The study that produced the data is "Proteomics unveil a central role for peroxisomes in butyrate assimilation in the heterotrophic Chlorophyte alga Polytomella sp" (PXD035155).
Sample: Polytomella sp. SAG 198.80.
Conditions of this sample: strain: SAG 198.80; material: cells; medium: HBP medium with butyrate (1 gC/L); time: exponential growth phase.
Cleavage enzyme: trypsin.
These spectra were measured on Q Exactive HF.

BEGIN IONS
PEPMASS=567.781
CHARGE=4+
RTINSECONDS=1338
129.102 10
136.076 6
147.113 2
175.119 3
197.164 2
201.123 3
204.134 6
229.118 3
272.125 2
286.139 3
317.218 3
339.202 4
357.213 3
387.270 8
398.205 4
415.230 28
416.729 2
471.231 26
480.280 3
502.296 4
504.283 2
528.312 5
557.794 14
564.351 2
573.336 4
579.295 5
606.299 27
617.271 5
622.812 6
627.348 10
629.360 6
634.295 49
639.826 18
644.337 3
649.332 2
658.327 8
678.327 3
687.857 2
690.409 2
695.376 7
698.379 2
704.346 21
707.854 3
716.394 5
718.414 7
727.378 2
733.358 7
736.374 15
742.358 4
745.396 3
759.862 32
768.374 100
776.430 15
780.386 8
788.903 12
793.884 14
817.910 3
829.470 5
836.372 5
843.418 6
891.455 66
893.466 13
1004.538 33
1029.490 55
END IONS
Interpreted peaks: y1 (175.119); y3 (387.270); y4 (502.296); y5 (573.336); y10++ (639.826); y11++ (704.346); y12++ (768.374); y13++ (817.910); b4 (471.231); b5 (634.295); b6 (733.358); y12-NH3++ (759.862); b5-NH3 (617.271); b7-H2O (843.418); a5 (606.299); imm Y (136.076)
Sequences that fit:
1. RAENYVQEYREQEADLVR (prob. 0.99)
Modifications: none | Chemical formula: C96H150N30O34 | Calculated mass: 2267.0931 Da | Bond coverage: 9 of 17 | Protein: 60S ribosomal protein L7 (PPAR00522_LOCUS6996, A0A7S0YHE6) | Residues: 44-61 | Precursor neutral mass: 2267.095 Da